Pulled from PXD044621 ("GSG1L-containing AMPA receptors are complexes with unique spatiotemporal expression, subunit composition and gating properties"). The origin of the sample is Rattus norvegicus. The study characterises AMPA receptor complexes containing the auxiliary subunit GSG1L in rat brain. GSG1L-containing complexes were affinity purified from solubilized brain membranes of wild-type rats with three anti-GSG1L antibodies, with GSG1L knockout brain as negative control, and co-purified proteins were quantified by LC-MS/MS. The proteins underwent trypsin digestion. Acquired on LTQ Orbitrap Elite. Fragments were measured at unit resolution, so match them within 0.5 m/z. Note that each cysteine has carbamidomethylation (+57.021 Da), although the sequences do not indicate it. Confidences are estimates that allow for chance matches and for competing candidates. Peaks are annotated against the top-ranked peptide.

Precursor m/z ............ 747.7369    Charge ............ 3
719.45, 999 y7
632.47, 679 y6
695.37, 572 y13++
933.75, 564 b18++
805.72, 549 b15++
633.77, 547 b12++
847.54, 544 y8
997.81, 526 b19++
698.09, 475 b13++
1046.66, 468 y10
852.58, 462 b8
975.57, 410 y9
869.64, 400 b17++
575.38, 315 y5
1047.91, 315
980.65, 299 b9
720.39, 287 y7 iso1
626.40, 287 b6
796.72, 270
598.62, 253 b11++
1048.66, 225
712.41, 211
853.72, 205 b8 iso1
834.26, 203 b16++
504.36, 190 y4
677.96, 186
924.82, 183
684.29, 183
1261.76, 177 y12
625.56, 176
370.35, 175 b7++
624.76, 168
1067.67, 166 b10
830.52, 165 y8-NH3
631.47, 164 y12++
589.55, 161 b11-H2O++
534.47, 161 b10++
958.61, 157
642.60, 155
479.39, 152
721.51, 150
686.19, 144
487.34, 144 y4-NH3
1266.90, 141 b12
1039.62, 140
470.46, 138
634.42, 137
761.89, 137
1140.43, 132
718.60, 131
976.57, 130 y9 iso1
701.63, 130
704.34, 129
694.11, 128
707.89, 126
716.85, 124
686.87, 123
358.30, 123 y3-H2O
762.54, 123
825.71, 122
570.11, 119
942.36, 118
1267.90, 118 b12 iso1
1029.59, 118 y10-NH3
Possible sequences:
#1 [Formyl]-KKAAAQLLQSQAQQSGAQQTK	weak
#2 KK[Formyl]AAAQLLQSQAQQSGAQQTK	very weak
#3 K[Formyl]KAAAQLLQSQAQQSGAQQTK	very weak
Precursor neutral mass: 2240.189 Da